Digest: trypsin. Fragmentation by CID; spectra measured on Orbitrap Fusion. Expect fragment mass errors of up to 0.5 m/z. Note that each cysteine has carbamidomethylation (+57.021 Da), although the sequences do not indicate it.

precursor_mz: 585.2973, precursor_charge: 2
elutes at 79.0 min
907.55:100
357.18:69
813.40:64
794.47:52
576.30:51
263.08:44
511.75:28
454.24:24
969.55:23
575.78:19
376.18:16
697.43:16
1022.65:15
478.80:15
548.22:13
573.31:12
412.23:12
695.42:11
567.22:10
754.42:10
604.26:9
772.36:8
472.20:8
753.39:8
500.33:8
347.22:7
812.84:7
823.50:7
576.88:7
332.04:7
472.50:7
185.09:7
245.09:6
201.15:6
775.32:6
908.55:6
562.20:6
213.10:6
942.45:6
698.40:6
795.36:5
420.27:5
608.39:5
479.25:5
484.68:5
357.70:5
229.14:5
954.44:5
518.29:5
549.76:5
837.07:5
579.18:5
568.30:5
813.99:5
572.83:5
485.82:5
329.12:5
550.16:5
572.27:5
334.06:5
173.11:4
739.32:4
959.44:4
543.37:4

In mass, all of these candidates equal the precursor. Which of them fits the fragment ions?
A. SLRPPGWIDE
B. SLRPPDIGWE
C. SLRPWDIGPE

Which one? A, SLRPPGWIDE. Count the b and y ions that match: 13 for A, 8 for B and 8 for C.

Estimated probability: 99%
Peak assignments: 263.08 -> y2, 376.18 -> y3, 562.20 -> y4, 813.40 -> y7, 969.55 -> y8, 201.15 -> b2, 357.18 -> b3, 454.24 -> b4, 608.39 -> b6, 794.47 -> b7, 907.55 -> b8, 1022.65 -> b9, 511.75 -> b9++, 245.09 -> y2-H2O, 173.11 -> a2, 576.30 -> parent-H2O++, 908.55 -> b8 iso1